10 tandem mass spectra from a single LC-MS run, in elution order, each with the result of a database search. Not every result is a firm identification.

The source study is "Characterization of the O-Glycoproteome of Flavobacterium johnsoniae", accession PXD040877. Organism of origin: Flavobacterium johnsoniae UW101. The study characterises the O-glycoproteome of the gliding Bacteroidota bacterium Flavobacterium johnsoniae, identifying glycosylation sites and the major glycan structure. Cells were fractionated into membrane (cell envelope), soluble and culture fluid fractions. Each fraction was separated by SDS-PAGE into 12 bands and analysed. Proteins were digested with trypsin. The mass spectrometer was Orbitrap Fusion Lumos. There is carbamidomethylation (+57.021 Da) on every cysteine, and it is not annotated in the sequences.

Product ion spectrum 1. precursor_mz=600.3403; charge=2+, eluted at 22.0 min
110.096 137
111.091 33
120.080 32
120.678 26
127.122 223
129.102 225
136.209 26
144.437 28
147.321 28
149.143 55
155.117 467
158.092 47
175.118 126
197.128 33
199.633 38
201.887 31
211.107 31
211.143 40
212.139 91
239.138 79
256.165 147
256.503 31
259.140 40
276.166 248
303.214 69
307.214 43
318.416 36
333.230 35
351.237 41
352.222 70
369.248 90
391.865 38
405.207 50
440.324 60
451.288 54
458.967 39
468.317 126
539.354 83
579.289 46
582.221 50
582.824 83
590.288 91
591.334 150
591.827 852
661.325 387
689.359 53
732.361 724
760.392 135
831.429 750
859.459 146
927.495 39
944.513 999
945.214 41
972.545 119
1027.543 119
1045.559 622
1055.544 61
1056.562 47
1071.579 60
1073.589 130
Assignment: (+26.02)-KTIVAANAETR
Reliability: high
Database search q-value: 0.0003
Protein: Peptidase family M4, thermolysin (Fjoh_0886, A5FLJ5)
Organism: Flavobacterium johnsoniae
Annotated peaks: [(944.513, "y9"), (591.827, "prec-NH3^2"), (831.429, "y8"), (732.361, "y7"), (1045.559, "y10"), (155.117, "b1"), (661.325, "y6"), (276.166, "y2"), (127.122, "a1"), (591.334, "prec-H2O^2"), (256.165, "b2"), (175.118, "y1"), (468.317, "b4"), (1027.543, "y10-H2O"), (590.288, "y5"), (369.248, "b3"), (539.354, "b5"), (239.138, "b2-NH3"), (352.222, "b3-NH3"), (440.324, "a4"), (451.288, "b4-NH3"), (405.207, "y3"), (158.092, "y1-NH3"), (351.237, "b3-H2O"), (259.140, "y2-NH3"), (927.495, "y9-NH3")]

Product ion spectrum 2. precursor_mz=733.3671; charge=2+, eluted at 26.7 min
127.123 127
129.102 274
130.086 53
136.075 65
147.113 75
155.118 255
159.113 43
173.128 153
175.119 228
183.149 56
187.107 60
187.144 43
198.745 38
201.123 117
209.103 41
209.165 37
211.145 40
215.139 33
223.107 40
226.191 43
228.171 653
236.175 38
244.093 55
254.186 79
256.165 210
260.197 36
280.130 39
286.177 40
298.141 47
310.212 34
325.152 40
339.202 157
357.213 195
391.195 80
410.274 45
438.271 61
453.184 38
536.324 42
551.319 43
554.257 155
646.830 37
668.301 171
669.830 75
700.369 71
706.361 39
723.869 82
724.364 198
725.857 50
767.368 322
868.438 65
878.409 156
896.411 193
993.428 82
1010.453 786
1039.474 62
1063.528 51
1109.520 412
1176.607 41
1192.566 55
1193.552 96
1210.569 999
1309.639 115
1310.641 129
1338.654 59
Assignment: K(+27.99)VTVNEVNYTDR
Reliability: moderate
Next best: (+27.99)-KVTVNEVNYTDR (very low)
The fragments leave the site open.
Protein: Uncharacterized protein (Fjoh_5040, A5F9T6)
Organism: Flavobacterium johnsoniae
Annotated peaks for the leading candidate: [(1210.569, "y10"), (1010.453, "y8"), (228.171, "a2"), (1109.520, "y9"), (767.368, "y6"), (129.102, "a1"), (175.119, "y1"), (256.165, "b2"), (724.364, "prec-H2O^2"), (357.213, "b3"), (896.411, "y7"), (668.301, "y5"), (339.202, "b3-H2O"), (878.409, "y7-H2O"), (554.257, "y4"), (173.128, "internal-VT-CO"), (1310.641, "y11 13C"), (201.123, "internal-VT"), (1309.639, "y11"), (1193.552, "y10-NH3"), (993.428, "y8-NH3"), (391.195, "y3"), (136.075, "imm(Y)"), (438.271, "b4-H2O"), (244.093, "internal-NE"), (1192.566, "y10-H2O")]

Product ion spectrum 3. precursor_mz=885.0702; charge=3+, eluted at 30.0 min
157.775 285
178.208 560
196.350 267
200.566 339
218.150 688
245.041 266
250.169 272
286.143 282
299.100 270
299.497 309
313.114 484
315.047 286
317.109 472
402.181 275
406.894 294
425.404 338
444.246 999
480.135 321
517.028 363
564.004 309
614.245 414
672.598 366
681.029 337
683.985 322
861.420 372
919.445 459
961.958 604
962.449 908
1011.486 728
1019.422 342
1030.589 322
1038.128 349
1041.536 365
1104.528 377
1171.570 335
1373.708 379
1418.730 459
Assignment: SDNESVVSNGN(+0.98)MYTIRPNTEPEAK
Reliability: low
Next best: SDNESVVSN(+0.98)GNMYTIRPNTEPEAK (very low)
The fragments leave the site open.
Protein: YD repeat protein (Fjoh_2667, A5FDH9)
Organism: Flavobacterium johnsoniae
Annotated peaks for the leading candidate: [(444.246, "y4"), (1011.486, "y18^2"), (218.150, "y2"), (961.958, "y17^2"), (317.109, "b3"), (1418.730, "y12"), (614.245, "b6-H2O"), (1104.528, "y20^2"), (861.420, "y15^2"), (1041.536, "y9"), (299.100, "b3-H2O")]

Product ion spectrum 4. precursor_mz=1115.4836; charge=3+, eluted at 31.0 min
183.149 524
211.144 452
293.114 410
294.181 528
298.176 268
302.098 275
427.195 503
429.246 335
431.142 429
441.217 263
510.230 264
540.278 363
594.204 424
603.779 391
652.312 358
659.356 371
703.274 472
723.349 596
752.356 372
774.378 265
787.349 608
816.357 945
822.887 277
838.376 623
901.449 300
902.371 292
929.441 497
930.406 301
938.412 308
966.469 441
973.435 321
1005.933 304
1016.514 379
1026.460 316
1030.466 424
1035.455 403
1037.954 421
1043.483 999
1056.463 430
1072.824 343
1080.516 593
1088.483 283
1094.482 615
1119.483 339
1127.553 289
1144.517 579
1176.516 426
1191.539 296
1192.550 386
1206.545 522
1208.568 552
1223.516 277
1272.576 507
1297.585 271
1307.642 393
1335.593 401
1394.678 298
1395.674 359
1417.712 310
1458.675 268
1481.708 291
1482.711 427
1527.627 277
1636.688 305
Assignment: LPSGGQM(+15.99)ELNYEADDYSSVQNKDAM(+31.99)QMFK
Reliability: low
Next best: LPSGGQM(+15.99)ELNYEADDYSSVQNKDAMQM(+31.99)FK (very low); PLSGGQM(+15.99)ELNYEADDYSSVQNKDAM(+31.99)QMFK (very low)
Annotated peaks for the leading candidate: [(1043.483, "b10"), (816.357, "b8"), (787.349, "y6"), (1144.517, "y9"), (294.181, "y2"), (183.149, "a2"), (1206.545, "b11"), (1272.576, "y10"), (427.195, "internal-PSGGQ"), (929.441, "b9"), (211.144, "b2"), (431.142, "internal-EADD"), (1030.466, "y8"), (1335.593, "b12"), (752.356, "b8-CH4SO"), (540.278, "b6"), (1026.460, "b10-NH3"), (1636.688, "b15"), (901.449, "a9"), (902.371, "y7"), (302.098, "internal-ADD"), (298.176, "b3"), (1458.675, "y12")]

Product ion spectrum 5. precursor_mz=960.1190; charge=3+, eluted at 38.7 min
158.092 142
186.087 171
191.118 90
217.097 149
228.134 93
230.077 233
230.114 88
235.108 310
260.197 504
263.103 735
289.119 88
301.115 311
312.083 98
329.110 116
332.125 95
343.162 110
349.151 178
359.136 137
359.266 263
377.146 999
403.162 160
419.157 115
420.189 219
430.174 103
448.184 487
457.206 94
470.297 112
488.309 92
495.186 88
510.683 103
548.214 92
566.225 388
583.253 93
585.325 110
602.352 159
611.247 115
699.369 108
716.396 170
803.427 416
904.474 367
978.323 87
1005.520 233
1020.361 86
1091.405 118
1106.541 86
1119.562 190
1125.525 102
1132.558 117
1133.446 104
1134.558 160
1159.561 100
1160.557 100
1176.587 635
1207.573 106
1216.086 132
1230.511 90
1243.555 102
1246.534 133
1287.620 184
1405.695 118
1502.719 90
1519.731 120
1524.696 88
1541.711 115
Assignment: FDNAYGTNDLILNTQGNTTSNNEVLK plus a sodium ion in place of a proton (+21.982 Da), site not determined
Reliability: high
Protein: Hypothetical lipoprotein (Fjoh_5006, A5F9W8)
Organism: Flavobacterium johnsoniae
Annotated peaks: [(377.146, "b3"), (263.103, "b2"), (1176.587, "y11"), (260.197, "y2"), (448.184, "b4"), (803.427, "y7"), (904.474, "y8"), (301.115, "internal-DNA"), (235.108, "a2"), (359.266, "y3"), (1005.520, "y9"), (230.077, "internal-DN"), (420.189, "a4"), (1119.562, "y10"), (1287.620, "y12-NH3"), (349.151, "a3"), (186.087, "internal-NA"), (716.396, "y6"), (1134.558, "y21^2"), (602.352, "y5"), (158.092, "internal-NA-CO"), (359.136, "b3-H2O"), (1246.534, "b11"), (1216.086, "y22^2"), (1519.731, "y14"), (1405.695, "y13"), (611.247, "b5"), (470.297, "y4-H2O"), (343.162, "internal-NEV"), (585.325, "y5-NH3"), (699.369, "y6-NH3"), (1207.573, "y22-NH3^2"), (1133.446, "b10"), (430.174, "b4-H2O"), (1160.557, "y11-NH3 13C"), (1159.561, "y11-NH3"), (457.206, "internal-NNEV"), (228.134, "internal-LN"), (583.253, "a5"), (488.309, "y4"), (1502.719, "y14-NH3"), (230.114, "internal-TQ"), (1020.361, "b9")]

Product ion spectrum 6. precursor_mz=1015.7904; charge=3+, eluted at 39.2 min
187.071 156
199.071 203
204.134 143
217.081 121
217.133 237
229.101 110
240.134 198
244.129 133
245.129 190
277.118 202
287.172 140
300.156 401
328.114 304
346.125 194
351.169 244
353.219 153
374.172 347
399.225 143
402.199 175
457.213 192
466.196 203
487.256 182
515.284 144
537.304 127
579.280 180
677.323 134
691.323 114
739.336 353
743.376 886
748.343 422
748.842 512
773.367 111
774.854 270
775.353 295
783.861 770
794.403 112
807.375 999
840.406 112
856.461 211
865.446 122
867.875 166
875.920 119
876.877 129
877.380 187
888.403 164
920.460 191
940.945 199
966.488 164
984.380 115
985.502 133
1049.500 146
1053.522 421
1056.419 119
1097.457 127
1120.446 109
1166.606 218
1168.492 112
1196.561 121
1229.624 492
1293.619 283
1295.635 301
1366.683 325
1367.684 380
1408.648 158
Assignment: ESEFEDKN(+0.98)GTLEEKDPFELPMIDM(+15.99)GK
Reliability: moderate
Annotated peaks: [(807.375, "y7"), (743.376, "y7-CH4SO"), (1229.624, "y11-CH4SO"), (374.172, "internal-PFE"), (328.114, "b3-H2O"), (1293.619, "y11"), (351.169, "y3"), (856.461, "y8-CH4SO"), (466.196, "y4"), (199.071, "b2-H2O"), (346.125, "b3"), (457.213, "internal-PMID"), (920.460, "y8"), (877.380, "b15^2 13C"), (487.256, "internal-PFEL"), (579.280, "y5"), (402.199, "y4-CH4SO"), (867.875, "b15-H2O^2"), (1408.648, "y12"), (1049.500, "y9"), (515.284, "y5-CH4SO"), (204.134, "y2"), (287.172, "y3-CH4SO"), (985.502, "y9-CH4SO"), (876.877, "b15^2"), (1196.561, "y10"), (217.081, "b2"), (1120.446, "b10-H2O")]

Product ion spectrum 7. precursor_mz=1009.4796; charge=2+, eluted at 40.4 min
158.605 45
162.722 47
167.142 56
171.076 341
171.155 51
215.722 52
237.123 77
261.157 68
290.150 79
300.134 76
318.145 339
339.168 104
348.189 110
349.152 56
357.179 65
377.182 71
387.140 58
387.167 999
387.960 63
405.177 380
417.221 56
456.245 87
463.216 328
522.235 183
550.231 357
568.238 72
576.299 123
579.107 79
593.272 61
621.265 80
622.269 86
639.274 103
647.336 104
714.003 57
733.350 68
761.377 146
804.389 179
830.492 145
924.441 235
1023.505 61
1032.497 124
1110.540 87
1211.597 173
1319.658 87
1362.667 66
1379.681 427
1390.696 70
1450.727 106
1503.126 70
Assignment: (+26.02)-SGFSYAPASTVYNAIDSNK
Reliability: high
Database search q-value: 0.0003
Protein: Chitinase ChiA (chiA, A5FB63)
Organism: Flavobacterium johnsoniae
Annotated peaks: [(387.167, "b4-H2O"), (1379.681, "y13"), (405.177, "b4"), (550.231, "b5-H2O"), (171.076, "b2"), (318.145, "b3"), (463.216, "y4"), (924.441, "y8"), (1211.597, "y11"), (761.377, "y7"), (576.299, "y5"), (348.189, "y3"), (1450.727, "y14"), (647.336, "y6"), (639.274, "b6"), (456.245, "internal-PASTV"), (621.265, "b6-H2O"), (290.150, "a3"), (300.134, "b3-H2O"), (568.238, "b5"), (377.182, "a4"), (261.157, "y2"), (1362.667, "y13-NH3"), (357.179, "internal-PAST"), (1023.505, "y9"), (349.152, "internal-YNA")]

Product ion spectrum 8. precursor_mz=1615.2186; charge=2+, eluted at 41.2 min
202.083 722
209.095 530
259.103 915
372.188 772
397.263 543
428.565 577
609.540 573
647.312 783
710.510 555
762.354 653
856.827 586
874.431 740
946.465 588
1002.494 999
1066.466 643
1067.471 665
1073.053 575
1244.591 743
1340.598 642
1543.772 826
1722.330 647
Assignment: NSGLYMDVWNSSMSN(+0.98)GAGINQGALNSGNNQK
Reliability: moderate
Next best: NSGLYMDVWN(+0.98)SSMSNGAGINQGALNSGNNQK (very low)
Protein: Beta-1,3-glucanase-like protein Glycoside hydrolase family 64 (Fjoh_4176, A5FC90)
Organism: Flavobacterium johnsoniae
Annotated peaks for the leading candidate: [(1002.494, "y10"), (259.103, "b3"), (647.312, "y6"), (372.188, "b4"), (1244.591, "y12"), (874.431, "y8"), (202.083, "b2"), (1067.471, "b9 13C"), (1066.466, "b9")]

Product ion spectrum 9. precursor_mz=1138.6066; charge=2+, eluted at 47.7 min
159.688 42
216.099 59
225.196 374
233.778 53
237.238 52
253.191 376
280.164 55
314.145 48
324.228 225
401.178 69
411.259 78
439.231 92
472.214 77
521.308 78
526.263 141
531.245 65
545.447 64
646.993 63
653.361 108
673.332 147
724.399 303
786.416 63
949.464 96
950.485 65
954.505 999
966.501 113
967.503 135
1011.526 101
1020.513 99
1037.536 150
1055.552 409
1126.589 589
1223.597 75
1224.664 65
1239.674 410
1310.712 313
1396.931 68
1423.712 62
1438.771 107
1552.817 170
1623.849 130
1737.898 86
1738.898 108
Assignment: (+26.02)-IIASQNANQALATPALFSYTR
Reliability: moderate
Annotated peaks: [(954.505, "y8"), (1126.589, "y10"), (1239.674, "y11"), (1055.552, "y9"), (253.191, "b2"), (225.196, "a2"), (1310.712, "y12"), (724.399, "b7"), (324.228, "b3"), (1552.817, "y14"), (1037.536, "b10"), (673.332, "y5"), (526.263, "y4"), (967.503, "b9 13C"), (1623.849, "y15"), (966.501, "b9"), (1738.898, "y16 13C"), (653.361, "b6"), (1438.771, "y13"), (1020.513, "b10-NH3"), (439.231, "y3"), (1737.898, "y16"), (521.308, "b5-H2O"), (411.259, "b4"), (401.178, "internal-ASQN"), (786.416, "y6"), (216.099, "internal-SQ"), (314.145, "internal-QNA")]

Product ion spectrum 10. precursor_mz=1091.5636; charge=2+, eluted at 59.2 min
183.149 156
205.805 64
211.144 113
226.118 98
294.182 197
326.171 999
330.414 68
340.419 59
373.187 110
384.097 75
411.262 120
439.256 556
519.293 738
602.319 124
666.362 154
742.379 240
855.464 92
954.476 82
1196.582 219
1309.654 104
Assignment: (+26.02)-ALDLYGTIIGWSEAFPQFK
Reliability: high
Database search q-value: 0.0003
Protein: Hypothetical lipoprotein (Fjoh_0050, A5FNX9)
Organism: Flavobacterium johnsoniae
Annotated peaks: [(326.171, "b3"), (519.293, "y4"), (439.256, "b4"), (742.379, "b7-H2O"), (1196.582, "y10"), (294.182, "y2"), (183.149, "a2"), (666.362, "y5"), (602.319, "b5"), (411.262, "a4"), (211.144, "b2"), (373.187, "internal-FPQ"), (1309.654, "y11"), (226.118, "internal-PQ"), (855.464, "b8-H2O")]